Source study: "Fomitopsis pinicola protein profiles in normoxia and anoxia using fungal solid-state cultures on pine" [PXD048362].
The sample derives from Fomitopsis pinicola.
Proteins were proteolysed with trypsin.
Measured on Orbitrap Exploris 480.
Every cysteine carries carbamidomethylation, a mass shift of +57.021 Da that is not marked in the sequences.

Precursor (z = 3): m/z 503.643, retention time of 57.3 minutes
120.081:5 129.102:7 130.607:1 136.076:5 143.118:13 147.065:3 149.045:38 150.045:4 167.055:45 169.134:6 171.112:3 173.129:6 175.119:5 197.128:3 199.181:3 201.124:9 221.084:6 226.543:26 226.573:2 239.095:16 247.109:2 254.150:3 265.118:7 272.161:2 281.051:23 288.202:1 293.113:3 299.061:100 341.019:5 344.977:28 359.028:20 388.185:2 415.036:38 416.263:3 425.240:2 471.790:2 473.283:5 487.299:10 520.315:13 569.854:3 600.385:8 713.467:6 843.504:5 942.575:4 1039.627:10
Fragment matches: 143.118 is a2, 171.112 is b2, 175.119 is y1, 254.150 is b3-H2O, 272.161 is b3, 288.202 is y2, 416.263 is y3, 471.790 is y8^2, 473.283 is y4, 520.315 is y9^2, 569.854 is y10^2, 843.504 is y7, 942.575 is y8, 1039.627 is y9
ID: GLTVVPVELKGQLR
Confidence: 90%
Other contenders: n/a
Mods: none; Molecular formula: C68H121N19O19; Calculated mass: 1507.9086 Da; Intensity explained: 14%; Cleavages seen: 10 of 13